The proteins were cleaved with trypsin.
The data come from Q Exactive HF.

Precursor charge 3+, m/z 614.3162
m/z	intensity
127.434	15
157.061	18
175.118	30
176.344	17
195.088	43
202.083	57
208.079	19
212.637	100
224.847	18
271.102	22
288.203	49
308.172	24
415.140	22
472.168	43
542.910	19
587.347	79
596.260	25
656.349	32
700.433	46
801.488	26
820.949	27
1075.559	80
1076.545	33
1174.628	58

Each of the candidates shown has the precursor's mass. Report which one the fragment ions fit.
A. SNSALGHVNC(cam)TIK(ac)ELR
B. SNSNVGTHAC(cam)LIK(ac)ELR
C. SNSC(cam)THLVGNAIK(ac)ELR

Answer: A
Matching b and y ions: 9 for A, 5 for B and 5 for C.

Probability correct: 99%
Fragment assignments:
y1 175.118
y2 288.203
y4 587.347
y5 700.433
y6 801.488
y8 1075.559
y9 1174.628
y10++ 656.349
b2 202.083
b3-H2O 271.102
internal GH 195.088
internal LGH 308.172